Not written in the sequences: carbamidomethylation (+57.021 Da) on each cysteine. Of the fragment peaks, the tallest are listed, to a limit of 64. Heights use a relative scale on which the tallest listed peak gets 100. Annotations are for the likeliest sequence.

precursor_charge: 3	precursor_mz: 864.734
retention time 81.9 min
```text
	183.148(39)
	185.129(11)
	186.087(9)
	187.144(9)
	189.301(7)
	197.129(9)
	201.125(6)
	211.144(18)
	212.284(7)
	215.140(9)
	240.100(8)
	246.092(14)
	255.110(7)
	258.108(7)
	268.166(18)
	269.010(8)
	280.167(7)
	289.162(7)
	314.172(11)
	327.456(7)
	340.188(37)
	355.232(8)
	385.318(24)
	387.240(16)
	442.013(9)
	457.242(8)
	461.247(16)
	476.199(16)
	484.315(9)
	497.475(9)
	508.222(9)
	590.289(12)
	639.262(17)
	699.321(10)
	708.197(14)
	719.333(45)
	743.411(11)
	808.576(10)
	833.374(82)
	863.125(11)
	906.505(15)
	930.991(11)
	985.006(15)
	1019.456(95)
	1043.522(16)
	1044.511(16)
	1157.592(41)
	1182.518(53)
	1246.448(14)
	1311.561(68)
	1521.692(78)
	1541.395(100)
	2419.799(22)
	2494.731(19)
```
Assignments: y2 289.162; y4 461.247; y5 590.289; y6 719.333; y7 833.374; y8 1019.456; y9 1182.518; y10 1311.561; y12 1521.692; b2 246.092; b4-H2O 476.199; b5-H2O 639.262; PI-CO internal 183.148; AN internal 186.087; PI internal 211.144; PIG internal 268.166; PIE internal 340.188
Possible sequences:
  MNFTYPIGFPIEYWNEETANR: near certain
Share of listed intensity explained: 54%; Precursor neutral mass: 2591.180 Da; Order not shown by the fragments: M1-N2, F3-F9, P10-I11, T18-A19, N20-R21

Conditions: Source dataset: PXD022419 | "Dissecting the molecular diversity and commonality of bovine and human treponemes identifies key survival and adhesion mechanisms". Sample conditions: organism: Treponema phagedenis; material: cell pellet. Proteins were cut into peptides with trypsin. These spectra were measured on Q Exactive.